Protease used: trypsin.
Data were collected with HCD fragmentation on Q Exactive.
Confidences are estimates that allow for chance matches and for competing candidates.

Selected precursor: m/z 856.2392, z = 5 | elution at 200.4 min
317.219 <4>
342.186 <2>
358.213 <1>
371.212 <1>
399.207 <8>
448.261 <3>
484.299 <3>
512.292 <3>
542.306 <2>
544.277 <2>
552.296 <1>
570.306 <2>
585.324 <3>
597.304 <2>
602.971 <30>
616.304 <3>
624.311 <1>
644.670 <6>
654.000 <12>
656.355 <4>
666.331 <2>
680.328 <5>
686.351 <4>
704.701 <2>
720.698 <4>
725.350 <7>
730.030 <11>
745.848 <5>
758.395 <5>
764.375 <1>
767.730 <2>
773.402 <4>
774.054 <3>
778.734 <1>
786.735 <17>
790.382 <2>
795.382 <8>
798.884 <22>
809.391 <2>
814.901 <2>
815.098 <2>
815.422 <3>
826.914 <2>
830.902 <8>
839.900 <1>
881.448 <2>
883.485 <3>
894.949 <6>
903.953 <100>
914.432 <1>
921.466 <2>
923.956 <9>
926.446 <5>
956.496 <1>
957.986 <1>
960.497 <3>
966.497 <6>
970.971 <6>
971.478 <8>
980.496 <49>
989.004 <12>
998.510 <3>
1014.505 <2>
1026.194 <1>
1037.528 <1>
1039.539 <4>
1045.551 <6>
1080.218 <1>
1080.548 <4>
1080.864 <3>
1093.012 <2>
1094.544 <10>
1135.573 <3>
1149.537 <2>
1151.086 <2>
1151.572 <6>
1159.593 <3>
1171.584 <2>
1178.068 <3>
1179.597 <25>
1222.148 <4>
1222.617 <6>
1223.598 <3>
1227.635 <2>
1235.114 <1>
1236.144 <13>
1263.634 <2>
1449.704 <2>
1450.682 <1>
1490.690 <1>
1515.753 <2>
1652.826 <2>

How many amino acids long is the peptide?
40 amino acid residues.

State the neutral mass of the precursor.
By the relation M = (m/z − 1.00728) × 5, M is 4276.160 Da.

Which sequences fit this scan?
AFITHGGANGLYEAIHHGIPMIGIPLFGEQHDNIAHMVAK
Conf.: secure, 99%
Other possibilities: none found

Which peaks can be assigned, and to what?
317.219 -> y3+; 448.261 -> y4+; 585.324 -> y5+; 656.355 -> y6+; 883.485 -> y8+; 998.510 -> y9+; 1135.573 -> y10+; 1263.634 -> y11+; 1449.704 -> y13+; 725.350 -> y13++; 798.884 -> y14++; 903.953 -> y16++; 602.971 -> y16+++; 960.497 -> y17++; 989.004 -> y18++; 1045.551 -> y19++; 1159.593 -> y21++; 773.402 -> y21+++; 921.466 -> y25+++; 1080.218 -> y29+++; 570.306 -> b5+; 926.446 -> b10+; 1039.539 -> b11+; 666.331 -> b13++; 1515.753 -> b15+; 1652.826 -> b16+; 826.914 -> b16++; 597.304 -> b17+++; 923.956 -> b18++; 616.304 -> b18+++; 980.496 -> b19++; 654.000 -> b19+++; 686.351 -> b20+++; 1094.544 -> b21++; 730.030 -> b21+++; 1151.086 -> b22++; 767.730 -> b22+++; 1179.597 -> b23++; 786.735 -> b23+++; 1236.144 -> b24++; 894.949 -> y16-H2O++; 552.296 -> b5-H2O+; 1227.635 -> b24-NH3++; 542.306 -> a5+; 342.186 -> internal IPM; 358.213 -> internal PLF; 399.207 -> internal GIPM; 512.292 -> internal PMIGI; 544.277 -> internal PLFGE; 1080.548 -> y29+++ iso1

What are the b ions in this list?
b5, b10, b11, b13, b15, b16, b17, b18, b19, b20, b21, b22, b23 and b24.

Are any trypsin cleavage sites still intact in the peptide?
Zero missed sites.

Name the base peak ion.
Assignment for m/z 903.953: y16++, i.e. the last 16 residues (PLFGEQHDNIAHMVAK), charge 2+.